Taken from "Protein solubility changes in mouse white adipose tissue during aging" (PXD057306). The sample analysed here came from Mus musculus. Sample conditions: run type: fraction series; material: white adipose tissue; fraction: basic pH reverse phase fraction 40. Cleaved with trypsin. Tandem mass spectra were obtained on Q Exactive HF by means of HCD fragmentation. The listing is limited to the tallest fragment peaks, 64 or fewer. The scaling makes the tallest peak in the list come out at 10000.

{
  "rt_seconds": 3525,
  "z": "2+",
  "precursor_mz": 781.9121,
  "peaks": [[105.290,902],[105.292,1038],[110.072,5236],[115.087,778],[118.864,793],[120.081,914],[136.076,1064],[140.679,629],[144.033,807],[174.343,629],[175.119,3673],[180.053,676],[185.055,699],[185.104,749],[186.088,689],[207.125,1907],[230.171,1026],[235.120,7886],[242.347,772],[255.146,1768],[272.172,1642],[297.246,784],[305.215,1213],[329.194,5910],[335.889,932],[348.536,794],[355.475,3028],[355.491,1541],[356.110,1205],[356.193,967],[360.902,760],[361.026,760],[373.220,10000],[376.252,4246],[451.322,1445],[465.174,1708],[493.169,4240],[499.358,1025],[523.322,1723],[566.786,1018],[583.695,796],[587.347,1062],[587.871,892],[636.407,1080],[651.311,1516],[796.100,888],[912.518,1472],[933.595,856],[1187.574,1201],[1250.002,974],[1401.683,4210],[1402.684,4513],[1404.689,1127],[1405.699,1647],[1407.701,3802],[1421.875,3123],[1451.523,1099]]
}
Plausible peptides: {"[TMTpro]-AFLFEYDTPR": "90%"}
Mods: a TMTpro tag on the N-terminus | Elemental formula: C68[13C]7H108N14[15N]2O20 | Calculated mass: 1561.8101 Da | Bond coverage: 7 of 9 | Order taken from the database: F4-E5, Y6-D7
What each peak is: 175.119 y1, 272.172 y2, 373.220 y3, 651.311 y5, 1187.574 y9, 376.252 b1, 523.322 b2, 636.407 b3, 912.518 b5, 255.146 y2-NH3, 356.193 y3-NH3, 120.081 immonium F, 136.076 immonium Y, 305.215 whole tag